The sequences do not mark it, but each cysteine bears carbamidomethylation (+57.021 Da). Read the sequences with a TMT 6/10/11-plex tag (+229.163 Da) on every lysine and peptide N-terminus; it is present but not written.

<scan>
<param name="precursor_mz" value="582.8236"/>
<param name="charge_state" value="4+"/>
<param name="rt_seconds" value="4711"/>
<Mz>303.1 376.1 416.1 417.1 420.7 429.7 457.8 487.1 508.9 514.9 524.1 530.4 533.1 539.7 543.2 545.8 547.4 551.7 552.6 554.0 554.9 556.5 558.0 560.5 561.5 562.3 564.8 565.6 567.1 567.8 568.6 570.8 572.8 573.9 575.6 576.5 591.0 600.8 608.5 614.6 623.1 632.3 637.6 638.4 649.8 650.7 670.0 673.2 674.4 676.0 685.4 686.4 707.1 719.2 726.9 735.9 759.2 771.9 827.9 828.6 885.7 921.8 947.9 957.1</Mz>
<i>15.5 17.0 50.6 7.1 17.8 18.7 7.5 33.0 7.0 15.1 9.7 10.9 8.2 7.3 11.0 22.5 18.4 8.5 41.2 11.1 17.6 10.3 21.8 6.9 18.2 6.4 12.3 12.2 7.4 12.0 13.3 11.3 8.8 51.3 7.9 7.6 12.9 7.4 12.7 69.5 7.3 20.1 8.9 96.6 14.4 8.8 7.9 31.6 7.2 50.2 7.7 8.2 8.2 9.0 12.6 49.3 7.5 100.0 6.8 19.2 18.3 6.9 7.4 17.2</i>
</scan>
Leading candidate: LISDTVGQRVDEIDAAIQR - 0.99
Modified residues: only the fixed ones | Chemical formula: C96[13C]4H171N28[15N]O34 | Calculated monoisotopic mass: 2327.2648 Da | Species: Mus musculus | Precursor neutral mass: 2327.265 Da
Peak annotations: 303.1 -> y2 | 416.1 -> y3 | 417.1 -> y3 M+1 | 487.1 -> y4 | 543.2 -> b3 | 649.8 -> b10^2 | 673.2 -> y6 | 735.9 -> y13^2 | 759.2 -> b5 | 771.9 -> b12^2 | 828.6 -> b13^2 | 921.8 -> b15^2 | 947.9 -> b16-H2O^2 | 957.1 -> b16^2

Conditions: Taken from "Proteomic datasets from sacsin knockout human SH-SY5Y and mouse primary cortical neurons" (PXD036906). organism=Mus musculus. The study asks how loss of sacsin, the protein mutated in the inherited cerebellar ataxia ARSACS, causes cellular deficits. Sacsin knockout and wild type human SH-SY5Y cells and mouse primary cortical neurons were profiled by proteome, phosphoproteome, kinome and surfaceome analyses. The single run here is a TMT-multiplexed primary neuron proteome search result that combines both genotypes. Digestion: trypsin. The fragments were produced by CID. The fragment scans are low resolution (about ±0.5 m/z).